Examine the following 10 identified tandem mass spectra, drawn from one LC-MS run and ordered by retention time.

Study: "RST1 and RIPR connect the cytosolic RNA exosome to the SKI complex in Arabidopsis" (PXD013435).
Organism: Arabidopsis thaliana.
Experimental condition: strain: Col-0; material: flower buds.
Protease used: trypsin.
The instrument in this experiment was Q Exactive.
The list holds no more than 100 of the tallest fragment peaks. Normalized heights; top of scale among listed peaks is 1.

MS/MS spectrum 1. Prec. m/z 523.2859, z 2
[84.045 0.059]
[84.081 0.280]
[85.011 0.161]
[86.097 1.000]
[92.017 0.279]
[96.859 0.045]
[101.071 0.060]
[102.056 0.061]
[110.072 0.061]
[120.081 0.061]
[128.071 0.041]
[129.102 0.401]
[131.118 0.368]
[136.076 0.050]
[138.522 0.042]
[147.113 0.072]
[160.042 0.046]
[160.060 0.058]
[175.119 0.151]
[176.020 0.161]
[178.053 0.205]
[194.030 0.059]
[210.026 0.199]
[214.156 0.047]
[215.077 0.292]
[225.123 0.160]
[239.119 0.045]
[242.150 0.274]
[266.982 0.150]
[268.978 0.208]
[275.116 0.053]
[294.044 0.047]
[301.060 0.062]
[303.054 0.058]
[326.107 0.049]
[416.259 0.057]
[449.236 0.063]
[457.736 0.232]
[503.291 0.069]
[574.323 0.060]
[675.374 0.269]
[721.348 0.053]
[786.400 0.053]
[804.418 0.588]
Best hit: LQETASLQR
Confidence in the match: secure
Annotation:
immonium E-H2O: 84.045
immonium L/I: 86.097
immonium Q: 101.071
immonium E: 102.056
y1: 175.119
a2: 214.156
b2-NH3: 225.123
b2: 242.150
y3: 416.259
y8-H2O++: 457.736
y4: 503.291
y5: 574.323
y6: 675.374
y7-H2O: 786.400
y7: 804.418

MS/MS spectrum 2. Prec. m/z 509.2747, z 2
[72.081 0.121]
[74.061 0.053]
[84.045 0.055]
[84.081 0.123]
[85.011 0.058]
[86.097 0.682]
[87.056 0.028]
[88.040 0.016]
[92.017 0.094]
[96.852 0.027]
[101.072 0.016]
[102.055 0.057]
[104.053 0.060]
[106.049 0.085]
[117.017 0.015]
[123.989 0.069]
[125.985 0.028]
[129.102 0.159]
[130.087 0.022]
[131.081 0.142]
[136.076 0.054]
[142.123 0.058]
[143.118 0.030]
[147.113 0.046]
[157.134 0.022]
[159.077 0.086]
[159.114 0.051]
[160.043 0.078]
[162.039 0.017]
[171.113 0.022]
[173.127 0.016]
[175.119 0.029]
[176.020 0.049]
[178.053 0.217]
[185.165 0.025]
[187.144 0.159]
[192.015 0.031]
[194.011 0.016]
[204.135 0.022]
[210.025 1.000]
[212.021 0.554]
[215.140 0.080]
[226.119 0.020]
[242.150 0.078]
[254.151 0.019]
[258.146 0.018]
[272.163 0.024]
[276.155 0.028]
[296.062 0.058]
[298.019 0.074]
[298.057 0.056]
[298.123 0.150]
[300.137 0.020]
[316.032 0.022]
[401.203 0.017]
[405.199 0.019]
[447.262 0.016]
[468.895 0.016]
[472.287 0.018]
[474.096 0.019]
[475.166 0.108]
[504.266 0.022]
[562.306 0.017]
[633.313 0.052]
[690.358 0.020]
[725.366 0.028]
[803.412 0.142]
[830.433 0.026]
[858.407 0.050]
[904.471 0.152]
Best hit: ITGLEVEEK
Confidence in the match: secure
Annotation:
immonium V: 72.081
immonium T: 74.061
immonium E-H2O: 84.045
immonium K-NH3: 84.081
immonium L/I: 86.097
immonium E: 102.055
y1-H2O: 129.102
y1-NH3: 130.087
y1: 147.113
a2: 187.144
b2: 215.140
b3-H2O: 254.151
y2-H2O: 258.146
b3: 272.163
y2: 276.155
int. TGLE: 401.203
y3: 405.199
y4: 504.266
y5: 633.313
y7: 803.412
y8: 904.471

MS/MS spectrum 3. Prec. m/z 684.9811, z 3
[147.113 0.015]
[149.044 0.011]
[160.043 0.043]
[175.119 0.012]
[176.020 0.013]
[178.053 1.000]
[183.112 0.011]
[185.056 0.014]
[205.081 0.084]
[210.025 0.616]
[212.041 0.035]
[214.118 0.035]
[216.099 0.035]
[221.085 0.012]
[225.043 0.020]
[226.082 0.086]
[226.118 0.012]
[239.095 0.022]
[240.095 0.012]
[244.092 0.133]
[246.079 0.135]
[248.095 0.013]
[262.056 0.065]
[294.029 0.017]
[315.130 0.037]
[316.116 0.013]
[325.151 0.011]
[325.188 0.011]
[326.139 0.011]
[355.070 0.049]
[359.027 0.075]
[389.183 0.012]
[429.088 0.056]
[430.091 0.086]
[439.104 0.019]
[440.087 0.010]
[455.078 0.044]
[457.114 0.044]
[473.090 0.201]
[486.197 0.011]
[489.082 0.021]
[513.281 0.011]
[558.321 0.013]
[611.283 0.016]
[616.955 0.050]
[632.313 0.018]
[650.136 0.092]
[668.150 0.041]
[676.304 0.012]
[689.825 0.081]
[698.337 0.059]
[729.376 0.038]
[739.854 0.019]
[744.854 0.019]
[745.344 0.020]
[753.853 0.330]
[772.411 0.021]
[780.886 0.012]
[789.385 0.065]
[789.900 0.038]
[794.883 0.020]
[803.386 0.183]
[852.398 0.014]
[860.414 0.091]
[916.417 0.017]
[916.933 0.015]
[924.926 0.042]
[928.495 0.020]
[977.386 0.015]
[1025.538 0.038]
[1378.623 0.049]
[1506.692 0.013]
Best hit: KMENLRPYSGSDQVNEAD
Confidence in the match: probable
Annotation:
y2: 205.081
int. NEA: 315.130
y3-H2O: 316.116
b3: 389.183
b4-NH3: 486.197
b11++: 632.313
b12++: 689.825
b13-H2O++: 744.854
b13-NH3++: 745.344
b13++: 753.853
b6: 772.411
b14-NH3++: 794.883
b14++: 803.386
b15++: 860.414
b16-NH3++: 916.417
b16++: 924.926
b12: 1378.623
b13: 1506.692

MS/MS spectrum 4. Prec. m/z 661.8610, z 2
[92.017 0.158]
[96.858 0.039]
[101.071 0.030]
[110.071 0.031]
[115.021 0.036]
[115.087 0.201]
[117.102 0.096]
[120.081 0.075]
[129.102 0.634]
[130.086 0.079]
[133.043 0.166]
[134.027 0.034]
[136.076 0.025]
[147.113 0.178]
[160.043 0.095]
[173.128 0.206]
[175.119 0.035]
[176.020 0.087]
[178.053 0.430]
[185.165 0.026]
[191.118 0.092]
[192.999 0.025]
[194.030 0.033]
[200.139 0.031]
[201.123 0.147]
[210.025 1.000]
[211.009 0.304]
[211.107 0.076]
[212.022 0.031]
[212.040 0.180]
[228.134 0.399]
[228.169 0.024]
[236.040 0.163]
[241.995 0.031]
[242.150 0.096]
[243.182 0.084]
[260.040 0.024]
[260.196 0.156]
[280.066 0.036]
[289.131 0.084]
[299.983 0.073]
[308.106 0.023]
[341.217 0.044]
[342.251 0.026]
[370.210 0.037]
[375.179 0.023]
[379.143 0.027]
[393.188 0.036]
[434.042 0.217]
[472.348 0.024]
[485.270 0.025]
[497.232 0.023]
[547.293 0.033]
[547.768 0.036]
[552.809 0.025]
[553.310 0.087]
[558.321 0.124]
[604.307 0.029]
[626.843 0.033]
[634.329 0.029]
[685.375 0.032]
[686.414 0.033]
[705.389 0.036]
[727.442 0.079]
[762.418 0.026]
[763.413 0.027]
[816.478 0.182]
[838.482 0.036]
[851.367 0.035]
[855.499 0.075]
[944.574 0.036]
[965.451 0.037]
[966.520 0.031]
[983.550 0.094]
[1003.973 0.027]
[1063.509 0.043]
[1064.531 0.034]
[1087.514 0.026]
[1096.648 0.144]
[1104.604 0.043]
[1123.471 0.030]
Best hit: AFC(cam)KGASEIVLK
Confidence in the match: probable
Annotation:
immonium F: 120.081
y1-H2O: 129.102
y1-NH3: 130.086
immonium C(cam): 133.043
y1: 147.113
a2: 191.118
y2: 260.196
b3: 379.143
y4: 472.348
y10++: 552.809
y8: 816.478
b8: 851.367
y9: 944.574
y10: 1104.604

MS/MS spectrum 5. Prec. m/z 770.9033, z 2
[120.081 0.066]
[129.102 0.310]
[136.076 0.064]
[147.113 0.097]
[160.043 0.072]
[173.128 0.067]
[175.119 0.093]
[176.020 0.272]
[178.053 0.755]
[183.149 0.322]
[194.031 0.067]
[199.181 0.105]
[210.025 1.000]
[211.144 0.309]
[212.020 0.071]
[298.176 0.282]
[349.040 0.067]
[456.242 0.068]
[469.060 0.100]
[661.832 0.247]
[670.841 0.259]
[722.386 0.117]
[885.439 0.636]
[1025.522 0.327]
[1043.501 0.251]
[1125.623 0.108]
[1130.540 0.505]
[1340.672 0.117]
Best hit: SLPLSGTPEVQEQR
Confidence in the match: probable
Annotation:
a2: 173.128
y1: 175.119
b3: 298.176
int. PLSGT: 456.242
y12-H2O++: 661.832
y12++: 670.841
y7: 885.439
y9: 1043.501
y10: 1130.540
y12: 1340.672

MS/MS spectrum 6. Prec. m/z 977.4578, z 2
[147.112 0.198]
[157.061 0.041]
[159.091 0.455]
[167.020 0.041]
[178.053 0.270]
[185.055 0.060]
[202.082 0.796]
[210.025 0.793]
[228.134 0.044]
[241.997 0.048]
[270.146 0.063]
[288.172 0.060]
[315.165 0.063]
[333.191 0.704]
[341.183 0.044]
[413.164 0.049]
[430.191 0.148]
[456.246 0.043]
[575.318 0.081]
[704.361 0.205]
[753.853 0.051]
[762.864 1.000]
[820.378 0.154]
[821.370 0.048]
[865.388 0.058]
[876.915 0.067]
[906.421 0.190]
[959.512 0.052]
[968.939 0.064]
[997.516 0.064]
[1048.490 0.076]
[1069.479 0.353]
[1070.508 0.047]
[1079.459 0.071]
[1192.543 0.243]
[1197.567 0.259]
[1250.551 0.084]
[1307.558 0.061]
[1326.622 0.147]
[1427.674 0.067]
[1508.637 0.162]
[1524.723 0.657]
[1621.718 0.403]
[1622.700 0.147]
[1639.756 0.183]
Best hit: SNIDPTEKYSDEEIWK
Confidence in the match: secure
Annotation:
y1: 147.112
immonium W: 159.091
b2-NH3: 185.055
b2: 202.082
int. NI: 228.134
b3: 315.165
y2: 333.191
b4-NH3: 413.164
b4: 430.191
int. PTEK: 456.246
y4: 575.318
y5: 704.361
y12-H2O++: 753.853
y12++: 762.864
y13++: 820.378
y14++: 876.915
y7: 906.421
p-NH3++: 968.939
b9: 1048.490
y8: 1069.479
y9: 1197.567
b11: 1250.551
y10: 1326.622
y11: 1427.674
b13: 1508.637
y12: 1524.723
b14: 1621.718
y13-NH3: 1622.700
y13: 1639.756

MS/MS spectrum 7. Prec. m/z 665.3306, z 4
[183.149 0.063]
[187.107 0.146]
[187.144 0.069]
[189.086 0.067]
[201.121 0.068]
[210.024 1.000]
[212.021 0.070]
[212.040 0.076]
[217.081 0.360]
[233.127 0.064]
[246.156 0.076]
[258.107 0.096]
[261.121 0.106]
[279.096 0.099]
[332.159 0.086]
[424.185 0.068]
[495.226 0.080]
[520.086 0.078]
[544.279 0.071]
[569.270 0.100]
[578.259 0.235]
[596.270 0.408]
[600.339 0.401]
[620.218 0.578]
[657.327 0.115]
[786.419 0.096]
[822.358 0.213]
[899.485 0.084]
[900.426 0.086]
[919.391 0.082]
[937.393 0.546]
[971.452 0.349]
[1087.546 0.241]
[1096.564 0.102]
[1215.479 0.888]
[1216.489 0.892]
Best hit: ASRVENQDAIDAAMVGMLADPKEAR
Confidence in the match: probable
Annotation:
y2: 246.156
y10++: 544.279
y5: 600.339
b6: 657.327
y7: 786.419
y8: 899.485
b8: 900.426
b9: 971.452
y10: 1087.546

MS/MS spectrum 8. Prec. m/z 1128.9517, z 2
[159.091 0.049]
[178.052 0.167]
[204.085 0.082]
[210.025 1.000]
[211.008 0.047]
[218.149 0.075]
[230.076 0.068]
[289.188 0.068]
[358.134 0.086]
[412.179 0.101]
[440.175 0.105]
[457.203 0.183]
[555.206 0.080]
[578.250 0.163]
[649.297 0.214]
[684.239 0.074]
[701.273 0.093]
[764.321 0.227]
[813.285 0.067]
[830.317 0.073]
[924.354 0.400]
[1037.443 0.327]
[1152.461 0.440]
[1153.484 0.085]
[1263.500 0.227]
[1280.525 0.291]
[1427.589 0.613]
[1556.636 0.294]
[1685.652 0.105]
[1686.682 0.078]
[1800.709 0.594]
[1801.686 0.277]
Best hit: GADNVDEEFQDLC(cam)DAC(cam)EAAK
Confidence in the match: secure
Annotation:
y2: 218.149
int. DN: 230.076
y3: 289.188
b4: 358.134
b5-NH3: 440.175
b5: 457.203
b6-NH3: 555.206
y5: 578.250
y6: 649.297
b7-NH3: 684.239
b7: 701.273
y7: 764.321
b8-NH3: 813.285
b8: 830.317
y8: 924.354
y9: 1037.443
y10: 1152.461
y11-NH3: 1263.500
y11: 1280.525
y12: 1427.589
y13: 1556.636
y14: 1685.652
y15: 1800.709

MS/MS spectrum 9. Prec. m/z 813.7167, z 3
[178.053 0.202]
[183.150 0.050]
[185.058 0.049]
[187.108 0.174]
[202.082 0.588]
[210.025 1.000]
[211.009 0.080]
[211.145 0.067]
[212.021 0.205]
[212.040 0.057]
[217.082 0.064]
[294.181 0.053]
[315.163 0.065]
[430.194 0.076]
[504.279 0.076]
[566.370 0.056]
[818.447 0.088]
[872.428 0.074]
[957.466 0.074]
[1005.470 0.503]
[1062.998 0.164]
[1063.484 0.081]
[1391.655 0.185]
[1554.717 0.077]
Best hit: SNIDPTEQYSDEEIWKSLER
Confidence in the match: probable
Annotation:
b2-NH3: 185.058
b2: 202.082
b3: 315.163
b4: 430.194
y4: 504.279
y6: 818.447
y16++: 1005.470
y17++: 1062.998
y11: 1391.655
y12: 1554.717

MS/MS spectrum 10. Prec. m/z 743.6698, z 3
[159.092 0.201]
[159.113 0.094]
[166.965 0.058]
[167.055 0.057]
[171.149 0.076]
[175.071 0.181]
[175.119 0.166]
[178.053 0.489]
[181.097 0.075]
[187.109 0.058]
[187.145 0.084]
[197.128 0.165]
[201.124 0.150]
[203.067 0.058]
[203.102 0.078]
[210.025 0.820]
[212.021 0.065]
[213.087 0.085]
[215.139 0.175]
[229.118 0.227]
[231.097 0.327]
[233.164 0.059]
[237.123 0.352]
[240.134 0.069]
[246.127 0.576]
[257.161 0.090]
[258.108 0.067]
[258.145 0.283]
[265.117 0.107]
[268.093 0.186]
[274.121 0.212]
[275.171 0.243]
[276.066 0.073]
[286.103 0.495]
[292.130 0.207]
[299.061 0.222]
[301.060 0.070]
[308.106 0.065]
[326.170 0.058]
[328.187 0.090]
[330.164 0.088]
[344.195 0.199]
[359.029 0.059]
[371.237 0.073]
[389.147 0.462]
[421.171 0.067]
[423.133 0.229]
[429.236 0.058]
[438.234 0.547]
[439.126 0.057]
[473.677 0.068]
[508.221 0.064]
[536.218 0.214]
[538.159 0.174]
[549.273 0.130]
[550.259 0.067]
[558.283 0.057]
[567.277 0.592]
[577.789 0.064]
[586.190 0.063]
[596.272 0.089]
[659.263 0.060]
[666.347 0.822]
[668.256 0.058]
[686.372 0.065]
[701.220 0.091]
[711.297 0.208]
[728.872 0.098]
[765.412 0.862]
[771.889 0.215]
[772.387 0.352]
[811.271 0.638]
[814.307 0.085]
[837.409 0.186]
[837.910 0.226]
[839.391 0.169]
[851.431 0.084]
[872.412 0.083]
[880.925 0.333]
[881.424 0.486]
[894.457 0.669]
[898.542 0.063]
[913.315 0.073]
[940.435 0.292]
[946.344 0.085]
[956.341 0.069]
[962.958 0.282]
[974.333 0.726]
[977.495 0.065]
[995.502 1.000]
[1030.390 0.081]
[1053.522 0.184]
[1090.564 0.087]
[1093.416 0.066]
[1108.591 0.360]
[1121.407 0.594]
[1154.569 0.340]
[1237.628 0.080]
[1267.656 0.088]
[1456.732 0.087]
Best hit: C(cam)LDFC(cam)DYFLTEVVEYQK
Confidence in the match: secure
Annotation:
int. LT-CO: 187.145
int. LT-H2O: 197.128
int. LD-CO: 201.124
int. TE-CO: 203.102
int. TE-H2O: 213.087
int. LT: 215.139
int. LD: 229.118
int. TE: 231.097
a2: 246.127
y2-H2O: 257.161
y2-NH3: 258.145
b2: 274.121
y2: 275.171
int. C(cam)D: 276.066
int. YQ: 292.130
int. FC(cam): 308.106
int. EVV: 328.187
int. TEV: 330.164
b3: 389.147
int. EYQ: 421.171
int. DFC(cam): 423.133
int. TEVV: 429.236
y3: 438.234
int. C(cam)DY: 439.126
a4: 508.221
b4: 536.218
int. DFC(cam)D: 538.159
y4-H2O: 549.273
y4: 567.277
y5: 666.347
y6: 765.412
b6: 811.271
y7: 894.457
a7: 946.344
b7: 974.333
y8-H2O: 977.495
y8: 995.502
y9-H2O: 1090.564
a8: 1093.416
y9: 1108.591
b8: 1121.407
y10-H2O: 1237.628